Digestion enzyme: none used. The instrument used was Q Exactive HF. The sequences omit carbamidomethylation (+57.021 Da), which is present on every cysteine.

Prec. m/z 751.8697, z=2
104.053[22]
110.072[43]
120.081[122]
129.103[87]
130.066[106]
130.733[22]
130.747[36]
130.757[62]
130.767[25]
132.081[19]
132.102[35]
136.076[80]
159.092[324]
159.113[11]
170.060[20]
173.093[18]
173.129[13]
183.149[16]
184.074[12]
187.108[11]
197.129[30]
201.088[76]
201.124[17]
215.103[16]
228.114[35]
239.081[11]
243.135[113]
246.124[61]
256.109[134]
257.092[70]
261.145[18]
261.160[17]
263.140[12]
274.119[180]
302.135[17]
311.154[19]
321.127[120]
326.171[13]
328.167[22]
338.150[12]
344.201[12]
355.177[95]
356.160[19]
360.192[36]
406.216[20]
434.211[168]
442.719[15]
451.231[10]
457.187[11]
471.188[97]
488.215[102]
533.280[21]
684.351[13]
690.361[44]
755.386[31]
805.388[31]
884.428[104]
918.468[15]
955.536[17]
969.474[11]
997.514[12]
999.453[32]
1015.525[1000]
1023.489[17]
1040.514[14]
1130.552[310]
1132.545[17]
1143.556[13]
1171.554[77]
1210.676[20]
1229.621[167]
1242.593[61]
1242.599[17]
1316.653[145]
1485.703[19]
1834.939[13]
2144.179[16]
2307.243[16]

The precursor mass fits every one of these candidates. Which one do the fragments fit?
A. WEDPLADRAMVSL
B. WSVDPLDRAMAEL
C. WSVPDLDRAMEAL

Best fit: B
Count the b and y ions that match: 2 for A, 15 for B and 11 for C.

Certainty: very high
Marked peaks:
104.053 → imm. M
132.102 → y1
159.092 → imm. W
159.113 → int. SV-28
173.093 → int. AE-28
187.108 → int. SV
201.088 → int. AE
215.103 → int. VD
243.135 → y2-18
246.124 → a2
256.109 → b2-18
261.145 → y2
274.119 → b2
302.135 → int. SVD
326.171 → int. DPL
355.177 → b3-18
451.231 → y8-17(2+)
488.215 → b4
684.351 → int. PLDRAM
690.361 → y6
805.388 → y7
918.468 → y8
969.474 → b8
997.514 → y9-18
1015.525 → y9
1023.489 → b9-17
1040.514 → b9
1130.552 → y10
1143.556 → a10
1171.554 → b10
1229.621 → y11
1242.593 → b11
1316.653 → y12